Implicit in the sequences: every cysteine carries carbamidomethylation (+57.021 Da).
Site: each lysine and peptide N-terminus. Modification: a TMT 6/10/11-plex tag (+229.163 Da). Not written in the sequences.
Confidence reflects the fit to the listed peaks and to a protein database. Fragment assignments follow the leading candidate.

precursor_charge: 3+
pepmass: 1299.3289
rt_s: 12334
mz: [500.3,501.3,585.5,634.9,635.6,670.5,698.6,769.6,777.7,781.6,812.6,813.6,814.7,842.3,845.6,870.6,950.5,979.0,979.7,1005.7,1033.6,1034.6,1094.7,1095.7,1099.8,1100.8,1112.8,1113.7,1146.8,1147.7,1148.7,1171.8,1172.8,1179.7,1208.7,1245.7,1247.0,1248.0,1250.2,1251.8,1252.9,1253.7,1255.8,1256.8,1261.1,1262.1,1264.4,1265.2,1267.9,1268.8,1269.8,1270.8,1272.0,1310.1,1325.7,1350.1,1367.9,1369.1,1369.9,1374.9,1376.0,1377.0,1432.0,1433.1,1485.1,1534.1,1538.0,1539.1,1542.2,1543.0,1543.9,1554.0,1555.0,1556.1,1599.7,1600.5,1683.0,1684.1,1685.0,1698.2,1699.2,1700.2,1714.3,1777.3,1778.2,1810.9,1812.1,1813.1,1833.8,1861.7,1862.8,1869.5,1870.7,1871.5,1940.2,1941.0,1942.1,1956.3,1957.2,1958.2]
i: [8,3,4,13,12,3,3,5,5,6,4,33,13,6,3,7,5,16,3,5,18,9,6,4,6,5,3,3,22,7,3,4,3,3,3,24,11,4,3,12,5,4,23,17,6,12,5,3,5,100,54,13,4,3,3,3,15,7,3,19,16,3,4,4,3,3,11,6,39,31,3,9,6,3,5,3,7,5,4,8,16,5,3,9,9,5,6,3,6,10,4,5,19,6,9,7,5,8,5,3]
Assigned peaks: 1542.2 y24^2 | 813.6 b7 | 1245.7 b11 | 1255.8 b21-H2O^2 | 1146.8 b10 | 1374.9 b12 | 1033.6 b9 | 979.0 y15^2 | 1699.2 b27^2 | 814.7 b7 M+1 | 635.6 y9^2 | 1262.1 y19^2 | 1251.8 y9-H2O | 1538.0 b13 | 1861.7 b30^2 | 1940.2 b16 | 1777.3 y30^2 | 1034.6 b9 M+1 | 500.3 y4 | 870.6 b8 | 1941.0 b16 M+1 | 1147.7 b10 M+1 | 1812.1 b15 M+1 | 1539.1 b13 M+1 | 1252.9 y9-H2O M+1 | 1810.9 b15 | 585.5 b5 | 501.3 y4 M+1 | 698.6 b6
Suggested sequence: IGAGGIDGYLVEYCLEGSEEWVPAN[Deamidated]KEPVER (about even) or IGAGGIDGYLVEYCLEGSEEWVPANKEPVER at M+1 (less likely)

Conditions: The sample was obtained from Mus musculus. Recorded for this sample: strain: C57BL/6 background; material: tibialis anterior muscle; health: mixed: healthy and Duchenne muscular dystrophy models; time: 16 weeks of age; multiplexed genotypes: wild type, mdx, mdx52 (3 mice each). Digested with trypsin. Instrument = Q Exactive; fragmentation = CID. Expect fragment mass errors of up to 0.5 m/z.